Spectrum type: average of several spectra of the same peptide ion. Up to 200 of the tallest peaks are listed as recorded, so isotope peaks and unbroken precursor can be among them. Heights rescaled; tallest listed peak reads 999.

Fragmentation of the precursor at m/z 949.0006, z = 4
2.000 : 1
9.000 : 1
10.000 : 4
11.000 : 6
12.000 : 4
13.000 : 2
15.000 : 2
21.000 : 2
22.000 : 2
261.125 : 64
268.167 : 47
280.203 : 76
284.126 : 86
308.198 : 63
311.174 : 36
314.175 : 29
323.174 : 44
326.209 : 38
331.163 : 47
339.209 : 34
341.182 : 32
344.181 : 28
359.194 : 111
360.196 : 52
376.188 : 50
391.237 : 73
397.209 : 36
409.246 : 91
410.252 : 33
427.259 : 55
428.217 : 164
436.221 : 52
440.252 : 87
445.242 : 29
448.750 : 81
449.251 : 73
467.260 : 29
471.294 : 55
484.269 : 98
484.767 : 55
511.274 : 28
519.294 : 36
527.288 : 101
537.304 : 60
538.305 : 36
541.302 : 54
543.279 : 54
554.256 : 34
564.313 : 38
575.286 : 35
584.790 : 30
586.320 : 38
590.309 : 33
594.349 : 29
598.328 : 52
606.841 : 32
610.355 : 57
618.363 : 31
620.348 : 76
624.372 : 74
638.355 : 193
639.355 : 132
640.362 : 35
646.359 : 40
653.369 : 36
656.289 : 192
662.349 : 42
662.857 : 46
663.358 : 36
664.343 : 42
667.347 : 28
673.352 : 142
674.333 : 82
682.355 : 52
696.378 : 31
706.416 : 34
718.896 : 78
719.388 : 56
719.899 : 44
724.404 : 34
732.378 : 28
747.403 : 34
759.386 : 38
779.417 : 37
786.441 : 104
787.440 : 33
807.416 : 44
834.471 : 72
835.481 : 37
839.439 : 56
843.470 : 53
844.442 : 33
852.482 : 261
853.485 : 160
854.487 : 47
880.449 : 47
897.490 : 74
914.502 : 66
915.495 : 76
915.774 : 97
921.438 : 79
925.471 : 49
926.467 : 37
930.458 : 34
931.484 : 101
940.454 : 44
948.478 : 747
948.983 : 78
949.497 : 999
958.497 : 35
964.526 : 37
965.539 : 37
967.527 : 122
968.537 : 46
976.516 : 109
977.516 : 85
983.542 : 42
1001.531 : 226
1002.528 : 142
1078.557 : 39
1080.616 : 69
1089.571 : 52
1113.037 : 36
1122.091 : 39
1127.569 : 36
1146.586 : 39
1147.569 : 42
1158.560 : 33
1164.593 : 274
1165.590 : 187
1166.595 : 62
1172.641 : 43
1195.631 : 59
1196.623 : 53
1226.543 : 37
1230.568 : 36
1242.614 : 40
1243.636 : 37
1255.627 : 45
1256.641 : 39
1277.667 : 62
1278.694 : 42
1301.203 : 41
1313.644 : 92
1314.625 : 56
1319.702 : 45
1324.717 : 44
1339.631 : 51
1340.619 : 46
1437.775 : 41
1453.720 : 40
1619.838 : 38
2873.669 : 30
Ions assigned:
284.126 PEG internal
331.163 b3
341.182 y3-H2O
359.194 y3
360.196 y3 13C
428.217 ALDQ internal
448.750 y8-H2O++
449.251 y8-H2O++ 13C
554.256 PEGQAA internal
586.320 y5
673.352 y6
786.441 y7
787.440 y7 13C
839.439 b23+++
843.470 b15-H2O++
844.442 y15-NH3++
852.482 b15++
897.490 y8-NH3
914.502 y8
915.495 y8 13C
931.484 b25+++
983.542 y9-H2O
1001.531 y9
1002.528 y9 13C
1146.586 y10-H2O
1147.569 y10-NH3
1164.593 y10
1165.590 y10 13C
1166.595 y10 13C2
1277.667 y11
Leading candidate: KSDVLFNFNKATLKPEGQAALDQLYSQLSNLDPK
Probability correct: 0.90
Theoretical neutral mass: 3791.9734 Da
Matched intensity: 26%
Bonds covered: 10 of 33
Organism: Escherichia coli

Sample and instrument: Derived from Escherichia coli. Frag. method: HCD.